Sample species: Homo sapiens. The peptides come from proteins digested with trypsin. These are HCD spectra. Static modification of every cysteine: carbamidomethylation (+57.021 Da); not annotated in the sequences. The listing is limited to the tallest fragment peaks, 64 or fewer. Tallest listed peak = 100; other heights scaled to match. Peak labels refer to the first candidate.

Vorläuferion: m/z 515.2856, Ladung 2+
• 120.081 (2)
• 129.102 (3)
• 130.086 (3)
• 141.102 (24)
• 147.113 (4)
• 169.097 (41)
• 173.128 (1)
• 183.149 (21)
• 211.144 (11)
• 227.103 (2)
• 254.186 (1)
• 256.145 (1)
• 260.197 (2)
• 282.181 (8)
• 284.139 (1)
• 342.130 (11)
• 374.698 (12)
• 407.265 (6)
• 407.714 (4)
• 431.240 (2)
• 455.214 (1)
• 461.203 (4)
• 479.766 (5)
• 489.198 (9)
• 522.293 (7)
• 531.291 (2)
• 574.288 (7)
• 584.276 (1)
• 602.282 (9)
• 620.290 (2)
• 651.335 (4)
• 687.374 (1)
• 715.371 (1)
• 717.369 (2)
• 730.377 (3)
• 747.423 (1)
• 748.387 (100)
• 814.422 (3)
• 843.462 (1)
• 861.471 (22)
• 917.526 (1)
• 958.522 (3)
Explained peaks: 147.113: y1; 260.197: y2; 407.265: y3; 522.293: y4; 651.335: y5; 748.387: y6; 374.698: y6++; 861.471: y7; 431.240: y7++; 958.522: y8; 479.766: y8++; 169.097: b2; 282.181: b3; 129.102: y1-H2O; 130.086: y1-NH3; 730.377: y6-H2O; 843.462: y7-H2O; 141.102: a2; 254.186: a3; 183.149: int(PL-CO); 211.144: int(PL); 227.103: int(PE); 342.130: int(PED); 455.214: int(LPED); 489.198: int(PEDF); 602.282: int(PEDFL); 120.081: immonium F
Proposed peptides:
- APLPEDFLK: 0.99
Elemental formula: C49H76N10O14
Intensity explained: 90%
Bond coverage: 8 of 8
Protein: PR domain zinc finger protein 1 (PRDM1, O75626)
Neutral mass: 1028.557 Da
Residues the ladder does not order: none